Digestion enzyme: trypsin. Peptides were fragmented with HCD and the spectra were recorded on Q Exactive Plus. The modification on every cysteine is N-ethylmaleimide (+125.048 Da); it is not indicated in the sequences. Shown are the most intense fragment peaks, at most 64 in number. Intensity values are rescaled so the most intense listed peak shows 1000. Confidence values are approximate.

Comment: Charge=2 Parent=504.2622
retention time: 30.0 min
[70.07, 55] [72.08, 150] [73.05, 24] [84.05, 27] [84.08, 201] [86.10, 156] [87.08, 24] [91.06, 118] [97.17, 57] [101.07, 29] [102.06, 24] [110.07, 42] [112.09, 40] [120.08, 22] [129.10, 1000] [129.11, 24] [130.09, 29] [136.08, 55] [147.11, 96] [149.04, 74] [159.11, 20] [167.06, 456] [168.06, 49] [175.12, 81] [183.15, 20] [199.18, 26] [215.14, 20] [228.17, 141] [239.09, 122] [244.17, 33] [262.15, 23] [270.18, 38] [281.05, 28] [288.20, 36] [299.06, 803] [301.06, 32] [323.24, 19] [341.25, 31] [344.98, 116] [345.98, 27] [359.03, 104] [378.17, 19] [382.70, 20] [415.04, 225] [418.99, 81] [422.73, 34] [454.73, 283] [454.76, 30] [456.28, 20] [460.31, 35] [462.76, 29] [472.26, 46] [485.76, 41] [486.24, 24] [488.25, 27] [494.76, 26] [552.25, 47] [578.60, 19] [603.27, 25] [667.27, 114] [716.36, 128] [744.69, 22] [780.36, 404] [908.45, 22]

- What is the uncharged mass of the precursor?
  The neutral mass is 1006.510 Da, from (m/z − 1.00728) × 2.

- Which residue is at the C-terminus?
  Arginine (R)

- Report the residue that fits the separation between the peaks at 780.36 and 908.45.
  They sit 128.09 apart, and that matches lysine (K) (residue mass 128.09).

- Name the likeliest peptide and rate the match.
  * VKLDEM[Oxidation]TR (confidence 0.99)

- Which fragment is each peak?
  * 175.12 = y(1) +R
* 552.25 = y(4) +EM[Oxidation]T
* 667.27 = y(5) +D
* 780.36 = y(6) +L
* 908.45 = y(7) +K
* 454.73 = y(7)++
* 228.17 = b(2) +VK
* 341.25 = b(3) +L
* 456.28 = b(4) +D
* 488.25 = y(4)-CH4SO
* 603.27 = y(5)-CH4SO
* 716.36 = y(6)-CH4SO
* 422.73 = y(7)-CH4SO++
* 323.24 = b(3)-H2O
* 472.26 = parent-CH4SO++
* 72.08 = V immonium
* 84.05 = E-H2O immonium
* 84.08 = K-NH3 immonium
* 86.10 = L/I immonium
* 102.06 = E immonium
* 112.09 = R-NH3 immonium